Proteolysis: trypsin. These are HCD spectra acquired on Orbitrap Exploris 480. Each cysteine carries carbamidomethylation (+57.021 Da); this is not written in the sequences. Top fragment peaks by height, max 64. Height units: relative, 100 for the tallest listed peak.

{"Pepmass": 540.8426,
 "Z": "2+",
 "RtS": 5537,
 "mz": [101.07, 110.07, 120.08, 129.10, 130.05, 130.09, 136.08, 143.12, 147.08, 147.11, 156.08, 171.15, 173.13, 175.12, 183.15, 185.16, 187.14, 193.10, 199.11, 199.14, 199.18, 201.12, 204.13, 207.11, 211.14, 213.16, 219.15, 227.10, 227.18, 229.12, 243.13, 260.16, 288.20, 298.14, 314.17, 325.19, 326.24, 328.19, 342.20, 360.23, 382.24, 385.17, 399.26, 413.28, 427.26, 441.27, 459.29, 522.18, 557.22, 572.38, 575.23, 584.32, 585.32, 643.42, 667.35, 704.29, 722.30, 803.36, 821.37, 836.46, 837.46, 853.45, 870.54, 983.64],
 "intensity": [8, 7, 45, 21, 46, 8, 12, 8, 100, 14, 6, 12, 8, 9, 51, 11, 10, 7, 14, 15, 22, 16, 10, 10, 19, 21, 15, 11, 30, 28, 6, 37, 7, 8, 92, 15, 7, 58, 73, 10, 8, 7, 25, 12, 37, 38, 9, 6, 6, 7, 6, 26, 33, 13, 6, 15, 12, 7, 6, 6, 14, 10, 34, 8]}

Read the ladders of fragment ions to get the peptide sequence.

In neutral form, the 2+ precursor at m/z 540.8426 has a mass of 1079.671 Da.

y-ion series, C-terminus onward, starting at 19.018 (water plus a proton):
y1 147.11: +128.09 = K
y2 204.13: +57.02 = G
y 360.23: +156.10 = possibly R, or G + V
y 459.29: +99.06 = V
y 572.38: +113.09 = L/I
y 643.42: +71.04 = A
y 870.54: +227.12 = possibly A + R, or L/I + N, or Q + V
y 983.64: +113.10 = L/I
Mass difference, last y ion to MH+: 97.04 = P

With a proton (1.007) as the starting point, the b ladder from the N-terminus reads:
b2 211.14: +210.13 = possibly L/I + P
b3 325.19: +114.05 = N

Across the two ladders, b 325.19 to the complement of y 643.42: 113.08 = L/I

Putting the steps together: PLNLALV<156.10>GK. This is not a full sequence. L stands for leucine or isoleucine, which have the same mass.

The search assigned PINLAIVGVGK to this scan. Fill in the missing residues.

GV accounts for the 156.10 gap (calc. 156.090).
Total: 1079.670 Da calculated, 1079.671 Da from the precursor.

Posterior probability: 99%
Assigned peaks:
a2: 183.15
y9-17(2+): 427.26
y9: 870.54
y1-18: 129.10
b2: 211.14
b3: 325.19
y1: 147.11
y7: 643.42
y4: 360.23
y2: 204.13
y5: 459.29
y10: 983.64
y1-17: 130.09
y6: 572.38